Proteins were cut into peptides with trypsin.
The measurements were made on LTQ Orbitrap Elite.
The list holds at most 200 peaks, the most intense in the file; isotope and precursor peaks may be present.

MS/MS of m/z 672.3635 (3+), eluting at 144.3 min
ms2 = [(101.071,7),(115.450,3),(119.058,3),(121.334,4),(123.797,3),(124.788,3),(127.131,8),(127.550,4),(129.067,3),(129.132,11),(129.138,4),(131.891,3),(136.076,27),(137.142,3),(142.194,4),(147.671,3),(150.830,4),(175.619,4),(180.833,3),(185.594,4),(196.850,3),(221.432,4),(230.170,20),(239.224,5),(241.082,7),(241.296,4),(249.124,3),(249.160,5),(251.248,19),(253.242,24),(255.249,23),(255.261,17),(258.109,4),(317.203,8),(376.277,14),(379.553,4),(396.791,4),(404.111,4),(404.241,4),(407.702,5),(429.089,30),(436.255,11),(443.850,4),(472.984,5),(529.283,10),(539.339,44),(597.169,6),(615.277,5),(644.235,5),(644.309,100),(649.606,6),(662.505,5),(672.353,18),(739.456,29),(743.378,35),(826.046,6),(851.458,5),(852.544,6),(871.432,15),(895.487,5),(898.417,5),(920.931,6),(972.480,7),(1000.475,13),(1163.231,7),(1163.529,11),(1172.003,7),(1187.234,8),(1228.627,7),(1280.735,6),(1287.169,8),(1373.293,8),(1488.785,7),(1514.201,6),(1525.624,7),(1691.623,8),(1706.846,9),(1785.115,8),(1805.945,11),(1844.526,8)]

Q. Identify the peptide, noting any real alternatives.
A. (+229.16)-SPDDVQEYISIYK(+229.16)
Probability correct: 0.99

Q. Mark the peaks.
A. [(101.07, "immonium Q"), (127.13, "tag reporter"), (129.13, "tag reporter"), (129.14, "tag reporter"), (136.08, "immonium Y"), (230.17, "whole tag"), (258.11, "internal QE"), (317.20, "b1"), (376.28, "y1"), (529.28, "b3"), (539.34, "y2"), (644.31, "b4"), (739.46, "y4"), (743.38, "b5"), (852.54, "y5"), (871.43, "b6"), (972.48, "a7"), (1000.48, "b7")]

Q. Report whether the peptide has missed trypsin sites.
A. No missed sites.

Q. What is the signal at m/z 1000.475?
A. The annotation at m/z 1000.475 is b7, which stands for the first 7 residues (SPDDVQE), charge 1+.